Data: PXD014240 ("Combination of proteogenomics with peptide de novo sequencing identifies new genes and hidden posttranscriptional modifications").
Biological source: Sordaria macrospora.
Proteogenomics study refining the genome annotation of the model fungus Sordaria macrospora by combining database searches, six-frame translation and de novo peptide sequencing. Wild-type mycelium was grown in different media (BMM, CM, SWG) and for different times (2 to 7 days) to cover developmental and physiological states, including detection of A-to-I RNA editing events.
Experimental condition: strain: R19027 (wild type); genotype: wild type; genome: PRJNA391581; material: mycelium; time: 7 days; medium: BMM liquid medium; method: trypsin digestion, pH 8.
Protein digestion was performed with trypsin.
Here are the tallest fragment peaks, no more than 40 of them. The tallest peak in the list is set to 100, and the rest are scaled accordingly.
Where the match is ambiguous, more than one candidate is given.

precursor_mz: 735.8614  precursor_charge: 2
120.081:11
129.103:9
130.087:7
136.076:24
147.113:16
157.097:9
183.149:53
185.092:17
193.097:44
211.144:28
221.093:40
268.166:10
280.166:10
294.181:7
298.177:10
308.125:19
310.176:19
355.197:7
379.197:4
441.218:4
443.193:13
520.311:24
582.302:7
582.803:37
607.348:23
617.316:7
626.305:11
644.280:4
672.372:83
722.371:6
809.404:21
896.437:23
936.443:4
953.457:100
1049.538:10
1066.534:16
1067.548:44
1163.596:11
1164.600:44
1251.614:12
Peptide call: GYSPLGSSDSPLYK (0.99)
Theoretical neutral mass: 1469.7038 Da
Mass error: +3.0 ppm
Intensity explained: 65%
Organism: Sordaria macrospora
Termini: one end was not made by the enzyme
Labelled peaks:
m/z 147.113: y(1)
m/z 310.176: y(2)
m/z 520.311: y(4)
m/z 607.348: y(5)
m/z 722.371: y(6)
m/z 809.404: y(7)
m/z 896.437: y(8)
m/z 953.457: y(9)
m/z 1066.534: y(10)
m/z 1163.596: y(11)
m/z 582.302: y(11)²⁺
m/z 221.093: b(2)
m/z 308.125: b(3)
m/z 129.103: y(1)-H2O
m/z 130.087: y(1)-NH3
m/z 193.097: a(2)
m/z 157.097: internal SP-CO
m/z 183.149: internal PL-CO
m/z 185.092: internal SP
m/z 211.144: internal PL
m/z 268.166: internal PLG
m/z 280.166: internal SPL-H2O
m/z 298.177: internal SPL
m/z 355.197: internal SPLG
m/z 136.076: Imm-Y